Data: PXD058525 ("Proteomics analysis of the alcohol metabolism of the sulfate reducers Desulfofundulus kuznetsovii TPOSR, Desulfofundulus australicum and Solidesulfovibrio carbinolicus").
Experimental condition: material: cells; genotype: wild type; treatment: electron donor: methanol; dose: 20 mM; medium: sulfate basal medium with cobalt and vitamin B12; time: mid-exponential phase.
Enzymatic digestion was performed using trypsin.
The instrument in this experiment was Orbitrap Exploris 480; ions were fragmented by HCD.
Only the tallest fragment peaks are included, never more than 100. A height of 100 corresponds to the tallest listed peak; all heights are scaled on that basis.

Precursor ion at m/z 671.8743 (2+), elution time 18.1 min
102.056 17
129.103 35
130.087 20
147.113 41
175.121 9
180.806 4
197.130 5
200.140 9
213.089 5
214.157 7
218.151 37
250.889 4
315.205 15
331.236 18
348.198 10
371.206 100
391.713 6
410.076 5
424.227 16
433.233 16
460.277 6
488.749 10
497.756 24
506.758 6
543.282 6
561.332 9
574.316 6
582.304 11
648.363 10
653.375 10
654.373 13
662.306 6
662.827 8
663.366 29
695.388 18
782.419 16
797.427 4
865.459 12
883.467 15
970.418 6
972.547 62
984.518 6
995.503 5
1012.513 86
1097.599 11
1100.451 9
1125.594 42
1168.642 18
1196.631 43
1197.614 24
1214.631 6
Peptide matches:
#1 RVDPNLSTELAK - secure, 99%
Molecular formula: C57H99N17O20 | Calculated monoisotopic mass: 1341.7252 Da | Mass error: +6.6 ppm | Intensity explained: 81% | Backbone bonds with an ion: 8 of 11 | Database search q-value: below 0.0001 | Protein: ATP-dependent zinc metalloprotease FtsH (ftsH, A0A4P6HID3) | Protein positions: 85-96 | Precursor neutral mass: 1341.734 Da | Order not fixed by the main ion series: R1-D3, P4-N5
Assignments: 102.056 [Imm-E]; 129.103 [y1-H2O]; 130.087 [y1-NH3]; 147.113 [y1]; 200.140 [y2-H2O]; 213.089 [DP internal]; 218.151 [y2]; 331.236 [y3]; 348.198 [b6++]; 371.206 [b3]; 391.713 [b7++]; 433.233 [b8-H2O++]; 460.277 [y4]; 497.756 [b9-H2O++]; 506.758 [b9++]; 561.332 [y5]; 582.304 [b5]; 648.363 [y6]; 663.366 [parent-NH3++]; 695.388 [b6]; 782.419 [b7]; 865.459 [b8-H2O]; 883.467 [b8]; 972.547 [y9]; 984.518 [a9]; 1012.513 [b9]; 1097.599 [a10]; 1125.594 [b10]; 1168.642 [a11]; 1196.631 [b11]